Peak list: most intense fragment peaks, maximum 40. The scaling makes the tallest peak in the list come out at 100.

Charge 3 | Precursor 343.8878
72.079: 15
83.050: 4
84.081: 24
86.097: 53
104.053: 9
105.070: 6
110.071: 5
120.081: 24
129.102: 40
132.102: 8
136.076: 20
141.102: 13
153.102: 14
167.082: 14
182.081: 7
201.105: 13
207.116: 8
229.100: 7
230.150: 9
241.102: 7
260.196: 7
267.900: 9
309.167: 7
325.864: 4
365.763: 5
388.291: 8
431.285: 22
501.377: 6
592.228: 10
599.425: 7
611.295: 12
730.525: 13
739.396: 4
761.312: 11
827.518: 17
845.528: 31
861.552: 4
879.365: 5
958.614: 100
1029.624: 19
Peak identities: imm(K-NH3) 84.081 | imm(L/I) 86.097 | imm(M) 104.053 | y1 132.102 | a2 141.102 | int. PM-CO 201.105 | int. PM 229.100 | int. TK 230.150 | y2 260.196 | y6++ 365.763 | y3 388.291 | y7++ 431.285 | y4 501.377 | y6 730.525 | y7 861.552 | y8 958.614
Likeliest peptide: APMTKIKKL [99%]
Calculated monoisotopic mass: 1028.6416 Da; Intensity explained: 50%; Cleavages seen: 7 of 8; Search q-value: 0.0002

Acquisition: Species of origin: Homo sapiens. The sample: extract: MHC class I immunoprecipitated peptides. Protease digestion: not performed. Which instrument? orbitrap.